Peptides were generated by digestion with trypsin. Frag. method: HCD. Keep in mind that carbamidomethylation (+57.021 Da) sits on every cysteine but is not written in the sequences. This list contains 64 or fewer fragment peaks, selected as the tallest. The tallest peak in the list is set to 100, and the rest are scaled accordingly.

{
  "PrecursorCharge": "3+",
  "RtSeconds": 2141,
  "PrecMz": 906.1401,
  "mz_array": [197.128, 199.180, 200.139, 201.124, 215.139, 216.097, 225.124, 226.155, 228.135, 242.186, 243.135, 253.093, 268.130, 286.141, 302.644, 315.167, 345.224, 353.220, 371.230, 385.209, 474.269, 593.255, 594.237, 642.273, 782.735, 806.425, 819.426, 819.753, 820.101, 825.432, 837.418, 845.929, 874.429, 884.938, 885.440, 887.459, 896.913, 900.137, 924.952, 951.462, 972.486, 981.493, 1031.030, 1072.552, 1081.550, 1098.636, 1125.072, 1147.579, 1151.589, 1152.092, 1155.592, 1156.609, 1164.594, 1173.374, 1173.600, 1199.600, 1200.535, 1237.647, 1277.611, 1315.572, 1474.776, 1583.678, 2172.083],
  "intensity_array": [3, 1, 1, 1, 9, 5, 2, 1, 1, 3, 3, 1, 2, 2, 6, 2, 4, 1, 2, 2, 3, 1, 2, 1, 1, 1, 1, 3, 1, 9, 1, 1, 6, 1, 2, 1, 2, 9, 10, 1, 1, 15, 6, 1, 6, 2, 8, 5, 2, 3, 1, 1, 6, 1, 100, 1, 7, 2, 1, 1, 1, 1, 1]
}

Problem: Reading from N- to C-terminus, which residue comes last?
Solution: R, arginine.

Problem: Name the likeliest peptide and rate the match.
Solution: ELKPSTVLTGSNWRPVNFSEEAVR (prob. 99%)

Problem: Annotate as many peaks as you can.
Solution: 1173.600: y21++, 981.493: y17++, 924.952: y16++, 825.432: b15-NH3++, 215.139: a2, 900.137: precursor-H2O+++, 1125.072: y20++, 1031.030: y18++, 1081.550: y19++, 1164.594: y21-H2O++, 874.429: y15++, 1147.579: y10, 345.224: y3, 242.186: internal LK, 474.269: y4, 197.128: internal PV, 243.135: b2, 268.130: internal PST-H2O, 1237.647: y22++, 385.209: internal PSTV, 371.230: b3, 286.141: internal PST, 225.124: b2-H2O, 353.220: b3-H2O, 782.735: y21+++, 201.124: internal TV, 226.155: internal KP, 845.929: y14++, 837.418: y7, 951.462: y8, 1072.552: y19-H2O++, 972.486: y17-H2O++